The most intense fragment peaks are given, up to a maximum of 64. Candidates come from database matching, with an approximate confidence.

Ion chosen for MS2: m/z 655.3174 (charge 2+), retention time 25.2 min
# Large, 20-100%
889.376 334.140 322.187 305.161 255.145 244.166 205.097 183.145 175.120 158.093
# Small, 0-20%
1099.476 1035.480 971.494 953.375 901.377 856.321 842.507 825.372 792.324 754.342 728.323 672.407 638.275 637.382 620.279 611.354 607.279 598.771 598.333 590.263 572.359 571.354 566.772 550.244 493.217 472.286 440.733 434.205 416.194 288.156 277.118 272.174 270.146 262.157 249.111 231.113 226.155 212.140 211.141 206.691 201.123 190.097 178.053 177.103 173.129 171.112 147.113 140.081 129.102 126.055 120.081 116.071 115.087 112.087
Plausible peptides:
1. IPPTM(ox)FTM(ox)DPK (strong)
Elemental formula: C58H92N12O18S2
Error: +8.3 ppm
Matched intensity: 27%
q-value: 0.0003
From protein: DNA-directed RNA polymerase subunit Rpo7 (rpo7, Q8U439)
Taxon: Pyrococcus furiosus
Measured neutral mass: 1308.620 Da
Identified fragments: 120.081 is imm F; 129.102 is y1-H2O; 147.113 is y1; 211.141 is b2; 226.155 is y2-H2O; 244.166 is y2; 550.244 is y9++; 566.772 is y10-CH4SO++; 590.263 is y10-NH3++; 598.771 is y10++; 607.279 is y5; 754.342 is y6; 901.377 is y7; 1035.480 is y9-CH4SO; 1099.476 is y9

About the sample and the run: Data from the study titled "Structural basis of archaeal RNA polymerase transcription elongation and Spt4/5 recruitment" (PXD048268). Sample origin: Pyrococcus furiosus. Conditions of this sample: material: His-tag affinity eluate from cell lysate; genotype: His-tagged rpoD (RNA polymerase subunit D); treatment: pulldown bait: His-tagged RNA polymerase; time: 12 hours growth; medium: half-strength SME with yeast extract, peptone, pyruvate; setting: 95 °C, anaerobic. Digestion: trypsin. Acquisition instrument: Q Exactive HF.